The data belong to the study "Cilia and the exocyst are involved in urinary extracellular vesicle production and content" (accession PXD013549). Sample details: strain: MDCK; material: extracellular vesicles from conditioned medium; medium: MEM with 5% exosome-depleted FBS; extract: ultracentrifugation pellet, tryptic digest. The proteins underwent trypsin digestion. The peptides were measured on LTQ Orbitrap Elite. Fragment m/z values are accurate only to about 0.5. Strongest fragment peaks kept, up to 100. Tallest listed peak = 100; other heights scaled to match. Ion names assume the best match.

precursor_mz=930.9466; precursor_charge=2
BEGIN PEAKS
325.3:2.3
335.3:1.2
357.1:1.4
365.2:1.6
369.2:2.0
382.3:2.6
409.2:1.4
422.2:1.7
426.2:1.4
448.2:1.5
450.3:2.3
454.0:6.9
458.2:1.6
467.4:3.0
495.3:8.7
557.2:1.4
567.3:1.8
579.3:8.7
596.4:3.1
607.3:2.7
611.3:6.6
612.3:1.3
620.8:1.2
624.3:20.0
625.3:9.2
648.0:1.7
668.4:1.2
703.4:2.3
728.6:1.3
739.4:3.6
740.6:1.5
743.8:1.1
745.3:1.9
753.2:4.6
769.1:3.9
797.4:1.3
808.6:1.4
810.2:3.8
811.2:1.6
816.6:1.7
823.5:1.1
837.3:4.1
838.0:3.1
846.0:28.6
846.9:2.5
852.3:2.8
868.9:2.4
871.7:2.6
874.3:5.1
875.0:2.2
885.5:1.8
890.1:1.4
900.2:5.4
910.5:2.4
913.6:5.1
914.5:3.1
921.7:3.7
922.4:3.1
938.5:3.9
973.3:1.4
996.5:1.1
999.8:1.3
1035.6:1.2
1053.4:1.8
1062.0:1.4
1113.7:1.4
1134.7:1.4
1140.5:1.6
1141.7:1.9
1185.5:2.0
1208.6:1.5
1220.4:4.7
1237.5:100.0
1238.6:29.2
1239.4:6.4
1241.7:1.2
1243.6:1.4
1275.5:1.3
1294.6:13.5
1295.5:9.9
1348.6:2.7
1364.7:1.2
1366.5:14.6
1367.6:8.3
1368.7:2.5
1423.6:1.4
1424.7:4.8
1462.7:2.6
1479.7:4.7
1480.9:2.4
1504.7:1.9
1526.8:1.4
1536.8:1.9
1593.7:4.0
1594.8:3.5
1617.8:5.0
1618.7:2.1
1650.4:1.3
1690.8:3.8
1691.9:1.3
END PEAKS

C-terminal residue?
R = arginine.

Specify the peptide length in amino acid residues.
Length: 15 residues.

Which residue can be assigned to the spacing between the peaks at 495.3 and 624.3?
That is a gap of 129.0, so it matches glutamate (E) (residue mass 129.0).

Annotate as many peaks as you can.
y10 = 1237.5, y10 isotope = 1238.6, y14++ = 846.0, b5 = 624.3, y11 = 1366.5, b5 isotope = 625.3, b4 = 495.3, y11 isotope = 1367.6, y4 = 611.3, y12 = 1479.7, y10-NH3 = 1220.4, y13 = 1593.7, y7 = 938.5, y14 = 1690.8, y5 = 739.4, y13 isotope = 1594.8, a5 = 596.4, a4 = 467.4, y11-H2O = 1348.6, b5-NH3 = 607.3, y12-NH3 = 1462.7, b3 = 382.3, b6-H2O = 703.4, y14 isotope = 1691.9, y4 isotope = 612.3

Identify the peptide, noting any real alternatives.
[+57.0215]-LPNIEPSDQAQYLC[+57.0215]R 90%

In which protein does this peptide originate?
Basement membrane-specific heparan sulfate proteoglycan core protein (HSPG2, A0A8C0RAX9), residues 1859 to 1873; number of other genes with the same peptide: 1.

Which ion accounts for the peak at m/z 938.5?
The ion y7 accounts for m/z 938.5: the last 7 residues (QAQYLCR), charge 1+.